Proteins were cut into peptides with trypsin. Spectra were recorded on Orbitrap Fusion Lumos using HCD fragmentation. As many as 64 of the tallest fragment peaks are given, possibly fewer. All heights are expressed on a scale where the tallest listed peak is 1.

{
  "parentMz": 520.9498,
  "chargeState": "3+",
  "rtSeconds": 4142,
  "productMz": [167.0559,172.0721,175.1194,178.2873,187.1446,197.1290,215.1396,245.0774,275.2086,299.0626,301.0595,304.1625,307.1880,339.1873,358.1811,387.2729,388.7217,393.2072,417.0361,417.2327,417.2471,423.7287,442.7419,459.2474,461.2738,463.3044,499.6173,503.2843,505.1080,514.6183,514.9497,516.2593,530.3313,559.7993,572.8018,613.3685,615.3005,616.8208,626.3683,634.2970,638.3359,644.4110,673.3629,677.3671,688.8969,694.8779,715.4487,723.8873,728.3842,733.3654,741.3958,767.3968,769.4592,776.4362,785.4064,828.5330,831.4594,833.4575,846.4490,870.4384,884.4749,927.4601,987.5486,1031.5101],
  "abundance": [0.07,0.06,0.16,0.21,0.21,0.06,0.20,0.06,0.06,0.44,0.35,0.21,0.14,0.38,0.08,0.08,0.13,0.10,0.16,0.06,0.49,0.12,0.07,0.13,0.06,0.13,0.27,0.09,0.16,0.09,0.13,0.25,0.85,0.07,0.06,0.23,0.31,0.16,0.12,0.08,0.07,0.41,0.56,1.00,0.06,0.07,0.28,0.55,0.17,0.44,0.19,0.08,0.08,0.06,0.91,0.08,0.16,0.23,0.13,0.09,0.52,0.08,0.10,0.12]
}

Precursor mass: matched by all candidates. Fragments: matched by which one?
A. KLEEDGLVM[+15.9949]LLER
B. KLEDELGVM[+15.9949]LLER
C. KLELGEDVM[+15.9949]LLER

B; KLEDELGVM[+15.9949]LLER.

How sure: high, 99%
Explained peaks:
  175.1194 y1
  245.0774 internal ED
  304.1625 y2
  307.1880 y5-CH4SO++
  339.1873 y5++
  388.7217 y6++
  393.2072 b7++
  417.2327 y7++
  417.2471 y3
  442.7419 b8++
  499.6173 p-CH4SO+++
  514.9497 p-H2O+++
  516.2593 b9++
  530.3313 y4
  572.8018 b10++
  613.3685 y5-CH4SO
  615.3005 b5
  677.3671 y5
  728.3842 b6
  767.3968 b7-H2O
  769.4592 y7-CH4SO
  776.4362 y6
  785.4064 b7
  833.4575 y7
  884.4749 b8
  1031.5101 b9